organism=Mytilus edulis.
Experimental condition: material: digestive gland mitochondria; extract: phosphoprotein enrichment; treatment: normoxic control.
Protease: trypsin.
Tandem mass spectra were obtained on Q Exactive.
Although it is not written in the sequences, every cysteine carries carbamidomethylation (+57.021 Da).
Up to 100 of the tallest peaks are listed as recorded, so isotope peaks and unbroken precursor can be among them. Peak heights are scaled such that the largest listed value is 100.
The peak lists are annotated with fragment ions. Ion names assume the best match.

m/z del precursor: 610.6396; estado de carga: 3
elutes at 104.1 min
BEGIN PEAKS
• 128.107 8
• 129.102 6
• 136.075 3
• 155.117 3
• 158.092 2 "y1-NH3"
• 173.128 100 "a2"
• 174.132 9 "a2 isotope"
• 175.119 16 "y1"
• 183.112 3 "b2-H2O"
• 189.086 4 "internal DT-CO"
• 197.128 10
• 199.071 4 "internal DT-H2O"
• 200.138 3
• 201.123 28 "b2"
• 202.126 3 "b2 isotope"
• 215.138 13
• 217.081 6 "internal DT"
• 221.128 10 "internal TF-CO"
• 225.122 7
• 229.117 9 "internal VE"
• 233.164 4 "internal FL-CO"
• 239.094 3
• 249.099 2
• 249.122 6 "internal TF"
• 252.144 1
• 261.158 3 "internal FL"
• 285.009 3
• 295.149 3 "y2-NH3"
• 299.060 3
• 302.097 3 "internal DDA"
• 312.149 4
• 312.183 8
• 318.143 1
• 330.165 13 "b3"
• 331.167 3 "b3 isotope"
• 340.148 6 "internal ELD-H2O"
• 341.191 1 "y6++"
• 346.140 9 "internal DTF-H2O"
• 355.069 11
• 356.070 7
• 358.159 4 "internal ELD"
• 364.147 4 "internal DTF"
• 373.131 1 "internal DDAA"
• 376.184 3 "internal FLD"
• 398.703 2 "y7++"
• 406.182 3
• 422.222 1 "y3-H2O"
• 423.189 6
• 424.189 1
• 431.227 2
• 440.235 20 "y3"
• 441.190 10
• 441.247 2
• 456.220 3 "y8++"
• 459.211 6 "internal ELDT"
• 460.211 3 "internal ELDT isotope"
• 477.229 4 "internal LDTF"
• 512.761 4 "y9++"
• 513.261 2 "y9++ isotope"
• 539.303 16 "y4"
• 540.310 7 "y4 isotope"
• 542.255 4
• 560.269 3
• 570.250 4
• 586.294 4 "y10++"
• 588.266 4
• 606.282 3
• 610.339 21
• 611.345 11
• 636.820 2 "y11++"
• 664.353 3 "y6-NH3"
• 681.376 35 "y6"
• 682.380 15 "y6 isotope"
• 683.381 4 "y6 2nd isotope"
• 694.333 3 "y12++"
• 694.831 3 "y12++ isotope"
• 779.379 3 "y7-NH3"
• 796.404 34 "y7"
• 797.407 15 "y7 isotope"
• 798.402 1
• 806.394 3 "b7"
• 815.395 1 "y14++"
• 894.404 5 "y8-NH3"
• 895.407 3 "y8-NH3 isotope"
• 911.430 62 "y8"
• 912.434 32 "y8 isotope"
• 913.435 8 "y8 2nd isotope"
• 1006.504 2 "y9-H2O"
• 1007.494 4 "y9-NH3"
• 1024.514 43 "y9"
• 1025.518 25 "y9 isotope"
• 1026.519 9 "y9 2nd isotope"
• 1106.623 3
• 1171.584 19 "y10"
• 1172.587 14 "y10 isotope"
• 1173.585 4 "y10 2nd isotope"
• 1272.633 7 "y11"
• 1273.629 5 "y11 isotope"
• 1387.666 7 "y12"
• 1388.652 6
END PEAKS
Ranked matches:
1. TVELDTFLDDAAVQHR: 0.99
Mods: none; Share of listed intensity explained: 80%; Bond coverage: 12 of 15; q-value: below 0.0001; Neutral mass: 1828.897 Da; Stretches of unproven order: T1-V2, Q14-H15